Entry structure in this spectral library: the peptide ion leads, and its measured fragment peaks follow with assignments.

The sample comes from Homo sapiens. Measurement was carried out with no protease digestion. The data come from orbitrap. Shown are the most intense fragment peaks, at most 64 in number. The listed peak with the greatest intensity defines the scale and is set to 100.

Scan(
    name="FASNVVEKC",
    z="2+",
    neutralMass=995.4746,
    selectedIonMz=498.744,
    moz=[120.081, 129.103, 133.086, 136.076, 144.066, 165.055, 169.134, 172.061, 175.120, 182.082, 184.074, 189.087, 191.118, 201.088, 201.124, 214.119, 217.083, 219.113, 226.156, 229.119, 239.151, 240.135, 241.083, 243.135, 245.078, 250.122, 258.146, 269.114, 301.152, 309.156, 310.177, 328.115, 345.177, 361.155, 372.189, 375.134, 379.166, 393.250, 403.158, 415.208, 450.214, 459.221, 473.285, 478.234, 525.242, 545.234, 556.275, 563.298, 588.309, 597.299, 667.270, 669.410, 678.358, 696.371, 726.358, 778.378, 787.396, 797.397, 807.402, 825.410, 849.413, 997.498, 997.582, 1215.619],
    height=[100, 47, 12, 60, 9, 17, 10, 9, 6, 27, 5, 9, 26, 4, 6, 4, 14, 10, 4, 4, 6, 17, 4, 3, 3, 11, 3, 4, 14, 6, 4, 3, 8, 5, 5, 8, 6, 7, 15, 4, 15, 3, 4, 8, 3, 4, 3, 13, 3, 9, 3, 7, 3, 14, 8, 8, 6, 9, 3, 12, 5, 13, 5, 3],
    assignment=["imm. F", "", "", "", "", "", "", "", "", "", "", "", "a2", "", "", "", "", "b2", "", "", "", "", "", "", "", "y2", "", "", "int. SNV", "", "", "", "", "y3-H2O", "int. ASNV", "", "y3", "", "b4-NH3", "", "", "", "", "y4", "", "", "", "", "", "", "", "", "", "", "", "y7", "", "", "", "", "y8", "", "", ""]
)
Est. probability: 0.99

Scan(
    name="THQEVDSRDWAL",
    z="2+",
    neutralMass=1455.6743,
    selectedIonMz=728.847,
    moz=[101.071, 102.055, 110.072, 119.049, 120.081, 129.102, 130.755, 130.778, 130.792, 132.102, 136.076, 159.091, 167.093, 193.097, 195.088, 201.123, 205.064, 211.119, 222.087, 227.103, 239.114, 244.166, 258.109, 358.197, 367.172, 496.214, 614.282, 628.281, 663.295, 686.117, 697.331, 702.819, 717.393, 720.339, 720.830, 734.378, 734.823, 741.819, 747.381, 762.479, 767.409, 803.881, 813.264, 861.631, 862.399, 873.200, 876.433, 913.991, 959.164, 961.475, 1003.535, 1010.716, 1068.468, 1088.487, 1090.514, 1140.519, 1200.553, 1201.550, 1218.571, 1219.574, 1326.584, 1335.616, 1355.634, 1356.637],
    height=[8, 6, 27, 7, 19, 42, 11, 19, 11, 9, 100, 12, 8, 6, 22, 6, 7, 8, 12, 20, 94, 7, 17, 39, 21, 11, 7, 13, 7, 6, 11, 7, 48, 12, 14, 7, 6, 6, 29, 7, 6, 10, 8, 6, 16, 7, 7, 6, 6, 13, 7, 6, 18, 8, 35, 26, 9, 46, 55, 68, 33, 7, 21, 29],
    assignment=["imm. Q", "imm. E", "imm. H", "", "", "", "", "", "", "y1", "", "imm. W", "", "", "", "", "", "a2", "", "", "b2", "", "", "", "b3", "b4", "", "", "b11^2", "", "", "", "", "", "", "", "", "", "y6", "", "", "", "", "", "y7", "", "", "", "", "y8", "", "", "b9", "", "y9", "", "y10-H2O", "y10-NH3", "y10", "y10 isotope", "", "", "y11", "y11 isotope"]
)
Est. probability: 0.99

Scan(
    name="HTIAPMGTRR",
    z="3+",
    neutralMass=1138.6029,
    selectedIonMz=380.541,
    moz=[120.081, 129.103, 136.076, 141.102, 156.077, 157.134, 166.098, 169.097, 169.134, 175.119, 187.145, 193.109, 197.129, 201.106, 211.119, 215.140, 221.104, 225.124, 239.114, 285.229, 290.162, 305.198, 315.178, 350.191, 352.200, 362.197, 387.178, 389.168, 405.225, 423.236, 472.264, 475.243, 489.290, 492.775, 532.264, 543.272, 560.298, 561.283, 603.304, 614.310, 620.330, 632.319, 657.351, 667.369, 673.360, 675.362, 699.370, 700.357, 717.384, 744.396, 745.404, 771.393, 788.421, 846.450, 856.437, 901.505, 958.524, 968.516, 994.526, 1002.553, 1012.537, 1104.578, 1121.600, 1138.616],
    height=[6, 17, 5, 4, 3, 4, 15, 3, 2, 27, 37, 3, 15, 6, 5, 17, 2, 7, 12, 3, 2, 5, 3, 2, 2, 2, 4, 8, 8, 12, 19, 2, 6, 2, 2, 9, 3, 10, 18, 7, 9, 8, 8, 2, 2, 4, 5, 48, 100, 2, 4, 20, 66, 5, 3, 25, 7, 5, 2, 45, 29, 6, 18, 15],
    assignment=["", "", "", "int. AP-CO", "", "", "", "int. AP", "", "y1", "int. TI-CO", "", "int. TI-H2O", "", "a2", "int. TI", "b2-H2O", "", "b2", "", "", "", "int. GTR", "y6-H2O^2", "b3", "", "", "", "b4-H2O", "b4", "y4-NH3", "", "y4", "y9-H2O^2", "", "int. PMGTR", "", "", "y5-NH3", "", "y5", "", "", "", "", "", "y6-H2O", "y6-NH3", "y6", "", "", "y7-NH3", "y7", "", "", "y8", "", "", "", "y9", "", "", "", ""]
)
Est. probability: 0.99